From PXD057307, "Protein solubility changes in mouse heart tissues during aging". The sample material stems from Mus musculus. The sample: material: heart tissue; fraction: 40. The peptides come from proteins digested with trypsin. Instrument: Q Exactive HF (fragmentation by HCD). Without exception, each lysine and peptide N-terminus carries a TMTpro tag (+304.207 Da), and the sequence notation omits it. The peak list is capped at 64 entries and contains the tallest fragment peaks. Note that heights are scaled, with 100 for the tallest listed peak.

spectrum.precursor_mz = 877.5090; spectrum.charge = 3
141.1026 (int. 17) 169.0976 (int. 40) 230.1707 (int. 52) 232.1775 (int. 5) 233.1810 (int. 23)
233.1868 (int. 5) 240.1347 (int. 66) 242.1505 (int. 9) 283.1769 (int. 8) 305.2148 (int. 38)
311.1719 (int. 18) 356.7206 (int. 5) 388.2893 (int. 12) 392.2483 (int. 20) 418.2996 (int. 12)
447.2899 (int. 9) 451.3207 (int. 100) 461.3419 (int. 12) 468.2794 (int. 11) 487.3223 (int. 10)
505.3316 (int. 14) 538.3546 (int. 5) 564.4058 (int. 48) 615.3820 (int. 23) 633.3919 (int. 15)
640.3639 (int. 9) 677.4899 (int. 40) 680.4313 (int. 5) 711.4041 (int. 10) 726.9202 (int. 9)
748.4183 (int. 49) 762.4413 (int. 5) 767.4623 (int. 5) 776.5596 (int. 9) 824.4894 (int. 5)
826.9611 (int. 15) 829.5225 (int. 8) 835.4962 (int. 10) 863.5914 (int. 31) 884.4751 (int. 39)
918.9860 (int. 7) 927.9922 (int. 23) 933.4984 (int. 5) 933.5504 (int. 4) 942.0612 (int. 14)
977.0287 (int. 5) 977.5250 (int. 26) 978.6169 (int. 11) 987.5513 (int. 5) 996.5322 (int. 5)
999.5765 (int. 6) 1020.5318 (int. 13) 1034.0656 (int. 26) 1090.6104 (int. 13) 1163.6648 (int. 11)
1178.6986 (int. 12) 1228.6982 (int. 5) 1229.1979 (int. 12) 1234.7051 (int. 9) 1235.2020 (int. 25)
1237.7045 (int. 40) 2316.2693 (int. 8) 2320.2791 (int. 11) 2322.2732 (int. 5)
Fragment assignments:
mz,ion
242.1505,int(LQ)
305.2148,tag ion
392.2483,b1
451.3207,y1
487.3223,b2-H2O
505.3316,b2
564.4058,y2
615.3820,b3-H2O
633.3919,b3
677.4899,y3
726.9202,b8 2+
748.4183,b4
762.4413,b9 2+
776.5596,y4
826.9611,b10 2+
863.5914,y5
884.4751,b11 2+
918.9860,b12-H2O 2+
927.9922,b12 2+
933.4984,b6
933.5504,y12-NH3 2+
942.0612,y12 2+
977.5250,b13 2+
978.6169,y6
999.5765,y13 2+
1020.5318,b7
1034.0656,b14 2+
1090.6104,b15 2+
1178.6986,y8
Ranked matches:
  SLQDQGSKAEDSVLLK	very likely
Modifications: only the fixed ones
Organism: Mus musculus
Residues whose order the peaks leave open: Q5-G6